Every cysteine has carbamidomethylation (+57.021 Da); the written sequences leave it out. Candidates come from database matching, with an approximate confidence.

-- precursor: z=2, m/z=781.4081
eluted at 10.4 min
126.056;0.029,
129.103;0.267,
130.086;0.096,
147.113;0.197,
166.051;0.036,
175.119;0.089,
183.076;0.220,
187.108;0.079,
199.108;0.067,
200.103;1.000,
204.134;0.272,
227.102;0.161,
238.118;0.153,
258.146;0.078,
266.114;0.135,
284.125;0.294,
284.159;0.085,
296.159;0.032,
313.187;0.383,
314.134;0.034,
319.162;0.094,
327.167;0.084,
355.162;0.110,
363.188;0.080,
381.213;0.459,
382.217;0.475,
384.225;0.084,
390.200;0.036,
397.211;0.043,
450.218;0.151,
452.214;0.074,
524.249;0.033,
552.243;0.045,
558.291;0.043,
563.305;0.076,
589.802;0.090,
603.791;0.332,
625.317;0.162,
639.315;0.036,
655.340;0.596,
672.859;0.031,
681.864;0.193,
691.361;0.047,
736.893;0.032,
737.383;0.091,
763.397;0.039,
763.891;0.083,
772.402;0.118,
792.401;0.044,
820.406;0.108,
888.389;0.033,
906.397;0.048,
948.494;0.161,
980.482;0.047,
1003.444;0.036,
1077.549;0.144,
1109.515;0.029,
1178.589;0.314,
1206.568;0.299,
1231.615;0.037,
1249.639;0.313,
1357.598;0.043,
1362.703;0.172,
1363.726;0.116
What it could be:
#1 AQLATEKEQLSSEK	secure
Mods: none
Share of listed intensity explained: 49%
Bonds covered: 11 of 13
Measured neutral mass: 1560.802 Da
Order not shown by the fragments: A1-Q2, S12-E13
Assignments:
126.056;0.029 [?],
129.103;0.267 [y1-H2O],
130.086;0.096 [y1-NH3],
147.113;0.197 [y1],
166.051;0.036 [?],
175.119;0.089 [?],
183.076;0.220 [b2-NH3],
187.108;0.079 [?],
199.108;0.067 [?],
200.103;1.000 [b2],
204.134;0.272 [?],
227.102;0.161 [?],
238.118;0.153 [?],
258.146;0.078 [y2-H2O],
266.114;0.135 [?],
284.125;0.294 [?],
284.159;0.085 [?],
296.159;0.032 [b3-NH3],
313.187;0.383 [b3],
314.134;0.034 [?],
319.162;0.094 [?],
327.167;0.084 [?],
355.162;0.110 [?],
363.188;0.080 [y3],
381.213;0.459 [?],
382.217;0.475 [?],
384.225;0.084 [b4],
390.200;0.036 [?],
397.211;0.043 [?],
450.218;0.151 [y4],
452.214;0.074 [?],
524.249;0.033 [?],
552.243;0.045 [?],
558.291;0.043 [?],
563.305;0.076 [y5],
589.802;0.090 [y10^2],
603.791;0.332 [?],
625.317;0.162 [y11^2],
639.315;0.036 [?],
655.340;0.596 [?],
672.859;0.031 [y12-H2O^2],
681.864;0.193 [y12^2],
691.361;0.047 [y6],
736.893;0.032 [?],
737.383;0.091 [y13-NH3^2],
763.397;0.039 [?],
763.891;0.083 [?],
772.402;0.118 [parent-H2O^2],
792.401;0.044 [?],
820.406;0.108 [y7],
888.389;0.033 [?],
906.397;0.048 [?],
948.494;0.161 [y8],
980.482;0.047 [?],
1003.444;0.036 [?],
1077.549;0.144 [y9],
1109.515;0.029 [?],
1178.589;0.314 [y10],
1206.568;0.299 [?],
1231.615;0.037 [y11-H2O],
1249.639;0.313 [y11],
1357.598;0.043 [?],
1362.703;0.172 [y12],
1363.726;0.116 [?]

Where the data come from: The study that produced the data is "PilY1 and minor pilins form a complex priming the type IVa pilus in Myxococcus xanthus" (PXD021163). Source organism: Myxococcus xanthus DK 1622. Proteins were cut into peptides with trypsin. Acquired on Q Exactive.